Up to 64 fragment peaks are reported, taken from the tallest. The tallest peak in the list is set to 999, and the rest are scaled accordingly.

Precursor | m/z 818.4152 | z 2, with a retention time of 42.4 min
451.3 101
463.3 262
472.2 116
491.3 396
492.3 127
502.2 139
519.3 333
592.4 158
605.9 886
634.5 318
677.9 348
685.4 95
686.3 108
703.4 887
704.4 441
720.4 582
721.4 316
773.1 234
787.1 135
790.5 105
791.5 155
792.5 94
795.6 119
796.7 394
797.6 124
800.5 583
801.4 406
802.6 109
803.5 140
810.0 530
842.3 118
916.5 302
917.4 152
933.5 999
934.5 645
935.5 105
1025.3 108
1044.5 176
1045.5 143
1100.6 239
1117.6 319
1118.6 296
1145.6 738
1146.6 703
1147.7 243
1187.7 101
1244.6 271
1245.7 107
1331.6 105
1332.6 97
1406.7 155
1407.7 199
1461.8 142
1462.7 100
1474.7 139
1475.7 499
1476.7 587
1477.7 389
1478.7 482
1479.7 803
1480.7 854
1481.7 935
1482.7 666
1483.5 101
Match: (+304.21)-WTQVNPSPSC(+57.02)R [very high]
Monoisotopic mass: 1634.8160 Da | Intensity explained: 38% | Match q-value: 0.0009 | Observed mass: 1634.816 Da | Order not fixed by the main ion series: V4-N5, P6-S7, P8-C10
Fragment matches:
a1 463.3
b1 491.3
b1 iso1 492.3
y4-NH3 502.2
y4 519.3
b2 592.4
y6-NH3 686.3
y6 703.4
y6 iso1 704.4
b3 720.4
b3 iso1 721.4
a4 791.5
y8 916.5
y8 iso1 917.4
b5 933.5
b5 iso1 934.5
y9 1044.5
y9 iso1 1045.5
b7-NH3 1100.6
b7 1117.6
y10 1145.6
b10 1461.8
b10 iso1 1462.7

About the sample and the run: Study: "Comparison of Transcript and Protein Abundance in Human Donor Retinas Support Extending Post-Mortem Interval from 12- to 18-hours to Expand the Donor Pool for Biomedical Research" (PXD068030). The sample was sourced from Homo sapiens. Experimental condition: material: retina (macular punch inferior to fovea); mixed in multiplex: post-mortem interval 12 h and 18 h, 7 donors; fraction: high pH fraction 26% acetonitrile. Digest: trypsin. Precursors were fragmented using CID; instrument: Orbitrap Eclipse. Fragment m/z values are accurate only to about 0.5.